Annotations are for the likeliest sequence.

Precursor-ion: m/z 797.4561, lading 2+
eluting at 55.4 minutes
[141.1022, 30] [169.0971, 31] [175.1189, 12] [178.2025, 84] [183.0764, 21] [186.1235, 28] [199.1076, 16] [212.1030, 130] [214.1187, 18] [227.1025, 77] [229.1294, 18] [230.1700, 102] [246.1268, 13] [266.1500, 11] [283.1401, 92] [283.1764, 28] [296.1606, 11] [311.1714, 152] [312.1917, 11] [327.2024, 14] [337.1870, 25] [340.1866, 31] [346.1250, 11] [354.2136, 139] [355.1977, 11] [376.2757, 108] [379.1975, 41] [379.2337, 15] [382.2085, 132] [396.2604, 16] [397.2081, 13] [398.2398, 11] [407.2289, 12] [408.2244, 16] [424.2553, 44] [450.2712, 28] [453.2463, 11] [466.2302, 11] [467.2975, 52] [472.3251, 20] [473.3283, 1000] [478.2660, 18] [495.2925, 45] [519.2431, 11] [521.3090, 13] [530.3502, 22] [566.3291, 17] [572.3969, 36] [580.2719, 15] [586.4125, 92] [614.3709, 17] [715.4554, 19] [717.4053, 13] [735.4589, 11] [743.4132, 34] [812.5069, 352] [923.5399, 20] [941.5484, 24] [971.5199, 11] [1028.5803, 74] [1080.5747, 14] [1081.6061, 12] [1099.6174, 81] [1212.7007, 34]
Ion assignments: 141.1022 [a(2)], 169.0971 [b(2)], 186.1235 [int(NV-CO)], 199.1076 [int(EP-CO)], 212.1030 [int(PN)], 214.1187 [int(NV)], 227.1025 [int(EP)], 230.1700 [intact tag], 283.1401 [b(3)], 311.1714 [int(PNV)], 327.2024 [int(NVL)], 340.1866 [int(PEI)], 354.2136 [a(4)], 376.2757 [y(1)], 382.2085 [b(4)], 398.2398 [int(NVLA)], 424.2553 [int(PNVL)], 467.2975 [a(5)], 473.3283 [y(2)], 478.2660 [b(5)-NH3], 495.2925 [b(5)], 566.3291 [b(6)], 586.4125 [y(3)], 715.4554 [y(4)], 812.5069 [y(5)], 923.5399 [y(6)-H2O], 941.5484 [y(6)], 1028.5803 [y(7)], 1081.6061 [y(8)-H2O], 1099.6174 [y(8)], 1212.7007 [y(9)]
First choice: APNVLASEPEIPK[+229.1629]
Probability: 99%
Mods: a TMT 6/10/11-plex tag on K13; Elemental formula: C69[13C]4H121N16[15N]O22; Precursor error: -0.0 ppm; Explained intensity: 82%; Bond coverage: 11 of 12; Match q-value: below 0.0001; Source protein: Adenylate kinase 2, mitochondrial (Ak2, Q9WTP6); Protein positions: 2-14; Order not fixed by the main ion series: A1-P2

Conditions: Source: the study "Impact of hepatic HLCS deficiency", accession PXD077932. The biological source of the sample is Mus musculus. The proteins underwent trypsin digestion. Run on Orbitrap Fusion Lumos, fragmented with HCD.